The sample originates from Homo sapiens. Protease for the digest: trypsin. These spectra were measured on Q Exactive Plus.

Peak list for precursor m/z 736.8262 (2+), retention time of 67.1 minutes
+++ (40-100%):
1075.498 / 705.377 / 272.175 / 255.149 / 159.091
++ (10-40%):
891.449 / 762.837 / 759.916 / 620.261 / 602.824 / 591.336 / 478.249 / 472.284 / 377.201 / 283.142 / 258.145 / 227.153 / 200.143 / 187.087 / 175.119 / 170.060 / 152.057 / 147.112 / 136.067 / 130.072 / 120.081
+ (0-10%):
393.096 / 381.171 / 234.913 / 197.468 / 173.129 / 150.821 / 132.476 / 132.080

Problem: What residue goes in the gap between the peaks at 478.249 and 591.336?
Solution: Measured gap 113.087 versus residue mass 113.084: a match to leucine or isoleucine (L/I).

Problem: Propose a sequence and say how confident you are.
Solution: WIS[+79.9663]DWNLTTEK
Est. probability: 99%

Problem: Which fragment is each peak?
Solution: 147.112 -> y1, 377.201 -> y3, 478.249 -> y4, 591.336 -> y5, 705.377 -> y6, 891.449 -> y7, 258.145 -> y2-H2O, 1075.498 -> y9-H3PO4, 272.175 -> a2, 159.091 -> imm. W